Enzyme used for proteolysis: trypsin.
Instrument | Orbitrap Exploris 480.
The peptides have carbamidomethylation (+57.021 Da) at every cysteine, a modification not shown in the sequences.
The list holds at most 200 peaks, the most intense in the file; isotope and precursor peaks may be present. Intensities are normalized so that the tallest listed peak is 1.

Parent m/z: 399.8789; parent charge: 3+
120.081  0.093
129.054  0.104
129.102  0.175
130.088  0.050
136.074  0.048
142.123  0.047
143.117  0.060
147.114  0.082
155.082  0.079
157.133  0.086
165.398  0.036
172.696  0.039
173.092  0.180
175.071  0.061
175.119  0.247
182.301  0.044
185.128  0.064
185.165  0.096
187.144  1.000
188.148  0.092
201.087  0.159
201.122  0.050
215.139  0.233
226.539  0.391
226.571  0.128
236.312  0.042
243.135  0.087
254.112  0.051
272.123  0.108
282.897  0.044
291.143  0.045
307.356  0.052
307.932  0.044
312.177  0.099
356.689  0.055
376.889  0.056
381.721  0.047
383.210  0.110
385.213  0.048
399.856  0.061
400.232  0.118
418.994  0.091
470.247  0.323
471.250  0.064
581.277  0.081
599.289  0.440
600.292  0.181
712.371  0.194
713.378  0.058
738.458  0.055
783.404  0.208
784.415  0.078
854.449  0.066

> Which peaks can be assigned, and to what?
y1 175.119, y2 312.177, y3 383.210, y4 470.247, y5 599.289, y6 712.371, y6++ 356.689, y7 783.404, y8 854.449, b2 215.139, y5-H2O 581.277, y5-H2O++ 291.143, a2 187.144, int. AL-CO 157.133, int. EA-CO 173.092, int. AL 185.128, int. EA 201.087, int. LE 243.135, int. EAA-H2O 254.112, int. EAA 272.123, a2 isotope 188.148, y4 isotope 471.250, y5 isotope 600.292, y6 isotope 713.378

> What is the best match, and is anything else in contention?
TLEAALESAHR
Certainty: secure

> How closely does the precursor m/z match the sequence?
Expected m/z 399.8789; deviation -0.1 ppm.

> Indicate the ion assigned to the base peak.
The peak at m/z 187.144 is assigned to a2, which represents the first 2 residues (TL), charge 1+, minus CO.